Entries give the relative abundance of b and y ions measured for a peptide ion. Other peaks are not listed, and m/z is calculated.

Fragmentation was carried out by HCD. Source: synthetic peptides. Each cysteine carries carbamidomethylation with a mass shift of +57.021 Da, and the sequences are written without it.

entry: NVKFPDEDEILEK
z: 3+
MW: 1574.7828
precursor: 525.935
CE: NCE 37
m/e,I(rel),ion
147.1128,610,y1
214.1186,140,b2
251.6654,10,y4²⁺
276.1554,650,y2
293.6710,20,b5²⁺
342.2136,420,b3
389.2395,980,y3
489.2820,1000,b4
502.3235,480,y4
544.2613,140,y9²⁺
631.3661,280,y5
701.3617,140,b6
746.3931,320,y6
830.4043,30,b7
875.4357,150,y7
945.4312,30,b8
990.4626,130,y8
1074.4739,50,b9
1087.5154,80,y9

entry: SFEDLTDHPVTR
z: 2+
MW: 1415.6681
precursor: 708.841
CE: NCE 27
m/e,I(rel),ion
175.1190,250,y1
235.1077,580,b2
276.1666,120,y2
364.1503,220,b3
469.7563,290,y8²⁺
472.2878,950,y4
479.1772,420,b4
527.2698,470,y9²⁺
591.7911,760,y10²⁺
609.3467,1000,y5
665.3253,270,y11²⁺
724.3737,570,y6
808.3359,100,b7
825.4213,840,y7
938.5054,280,y8
945.3948,410,b8
1053.5323,390,y9
1141.5160,100,b10
1182.5750,370,y10

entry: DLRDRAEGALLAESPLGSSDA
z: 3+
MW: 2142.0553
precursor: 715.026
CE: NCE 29
m/e,I(rel),ion
205.0819,230,y2
229.1183,70,b2
292.1139,140,y3
379.1460,50,y4
436.1674,90,y5
492.7465,30,b9²⁺
549.2885,130,b10²⁺
605.8306,310,b11²⁺
641.3491,270,b12²⁺
646.3043,170,y7
705.8704,670,b13²⁺
727.3846,50,b6
733.3363,70,y8
749.3864,1000,b14²⁺
797.9128,90,b15²⁺
854.4548,690,b16²⁺
882.9656,330,b17²⁺
926.4816,270,b18²⁺
969.9976,110,b19²⁺
1027.5111,50,b20²⁺

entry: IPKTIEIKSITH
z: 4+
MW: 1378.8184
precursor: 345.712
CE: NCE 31
m/e,I(rel),ion
156.0768,1000,y1
257.1244,470,y2
293.1714,110,y5²⁺
349.7134,170,y6²⁺
370.2085,90,y3
414.2347,50,y7²⁺
422.9187,300,y11³⁺
440.2867,30,b4
457.2405,560,y4
470.7767,70,y8²⁺
521.3006,210,y9²⁺
585.3355,530,y5
682.4134,80,b6
698.4196,120,y6
827.4622,180,y7
940.5462,60,y8
1041.5939,40,y9

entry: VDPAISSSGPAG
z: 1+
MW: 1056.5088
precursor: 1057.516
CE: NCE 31
m/e,I(rel),ion
244.1292,1000,y3
301.1506,470,y4
312.1554,140,b3
383.1925,890,b4
388.1827,310,y5
475.2147,280,y6
496.2766,930,b5
562.2467,510,y7
583.3086,390,b6
670.3406,240,b7
675.3308,300,y8
757.3727,270,b8
814.3941,310,b9
843.4207,870,y10
982.4840,100,b11

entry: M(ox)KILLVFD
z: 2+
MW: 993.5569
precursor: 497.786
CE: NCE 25
m/e,I(rel),ion
134.0448,60,y1
276.1376,30,b2
281.1132,800,y2
308.1985,10,b5²⁺
357.7328,50,b6²⁺
380.1816,40,y3
389.2217,30,b3
431.2670,40,b7²⁺
493.2657,20,y4
502.3058,60,b4
615.3898,210,b5
714.4583,1000,b6
861.5267,60,b7

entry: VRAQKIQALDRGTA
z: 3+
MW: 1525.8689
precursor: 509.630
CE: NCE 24
m/e,I(rel),ion
348.7294,750,b6²⁺
412.7587,250,b7²⁺
472.7616,250,y9²⁺
519.2521,250,y5
583.3674,750,b5
632.3362,500,y6
703.3734,1000,y7
831.4319,750,y8

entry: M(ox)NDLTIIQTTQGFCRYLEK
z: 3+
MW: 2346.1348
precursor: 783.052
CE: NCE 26
m/e,I(rel),ion
147.1128,34,y1
262.0856,241,b2
377.1125,345,b3
490.1966,138,b4
591.2443,69,b5
701.8428,103,y11²⁺
765.8721,241,y12²⁺
822.4141,586,y13²⁺
878.9562,586,y14²⁺
929.4800,1000,y15²⁺
986.0220,483,y16²⁺
1043.5355,483,y17²⁺
1072.5244,69,y8
1100.5570,207,y18²⁺

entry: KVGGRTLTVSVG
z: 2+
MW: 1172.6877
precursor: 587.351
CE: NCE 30
m/e,I(rel),ion
175.1077,270,y2
228.1707,100,b2
262.1397,170,y3
407.2507,110,b8²⁺
456.7849,460,b9²⁺
500.3009,1000,b10²⁺
523.3036,40,y11²⁺
549.8351,620,b11²⁺
712.4464,70,b7
813.4941,90,b8
912.5625,330,b9
946.5316,620,y10
999.5945,320,b10
1045.6000,380,y11